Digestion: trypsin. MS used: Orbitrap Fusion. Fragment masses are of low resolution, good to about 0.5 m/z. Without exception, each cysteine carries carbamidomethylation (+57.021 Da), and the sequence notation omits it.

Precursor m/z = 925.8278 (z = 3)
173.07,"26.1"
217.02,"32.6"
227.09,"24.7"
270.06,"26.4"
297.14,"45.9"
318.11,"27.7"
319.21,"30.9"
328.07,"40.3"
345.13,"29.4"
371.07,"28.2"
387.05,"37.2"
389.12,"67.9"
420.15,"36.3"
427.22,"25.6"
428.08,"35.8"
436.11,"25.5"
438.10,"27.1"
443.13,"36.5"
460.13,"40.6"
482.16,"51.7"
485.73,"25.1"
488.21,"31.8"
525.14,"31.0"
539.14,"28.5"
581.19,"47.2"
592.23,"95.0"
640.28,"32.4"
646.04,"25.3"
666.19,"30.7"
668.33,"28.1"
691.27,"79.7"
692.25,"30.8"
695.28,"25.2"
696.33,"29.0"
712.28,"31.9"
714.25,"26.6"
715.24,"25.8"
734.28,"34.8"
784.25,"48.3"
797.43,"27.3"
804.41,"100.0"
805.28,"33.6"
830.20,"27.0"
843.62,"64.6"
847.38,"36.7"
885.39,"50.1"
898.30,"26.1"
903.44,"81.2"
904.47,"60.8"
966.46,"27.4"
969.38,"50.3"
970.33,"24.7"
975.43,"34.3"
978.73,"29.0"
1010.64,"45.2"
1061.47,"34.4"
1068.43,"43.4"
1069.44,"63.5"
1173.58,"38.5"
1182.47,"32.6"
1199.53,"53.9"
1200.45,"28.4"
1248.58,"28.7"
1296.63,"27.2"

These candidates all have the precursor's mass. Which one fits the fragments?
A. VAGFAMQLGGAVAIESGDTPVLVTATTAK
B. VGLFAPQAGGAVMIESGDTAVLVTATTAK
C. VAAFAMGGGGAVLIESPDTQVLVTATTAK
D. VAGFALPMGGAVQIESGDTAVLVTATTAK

B: VGLFAPQAGGAVMIESGDTAVLVTATTAK. Looking at matched b and y ions, we get 8 for A, 15 for B, 10 for C and 11 for D.

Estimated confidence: very strong, 99%
Ion assignments:
mz,ion
270.06,b3
319.21,y3
420.15,y4
488.21,b5
592.23,y6
668.33,y14^2+
691.27,y7
692.25,y7 isotope
695.28,b7-H2O
696.33,b7-NH3
712.28,b15-H2O^2+
784.25,b8 or b17-H2O^2+
804.41,y8
805.28,y8 isotope
898.30,b10
903.44,y9
969.38,b11
970.33,b11 isotope
1068.43,b12
1182.47,b13-NH3
1199.53,b13
1200.45,b13 isotope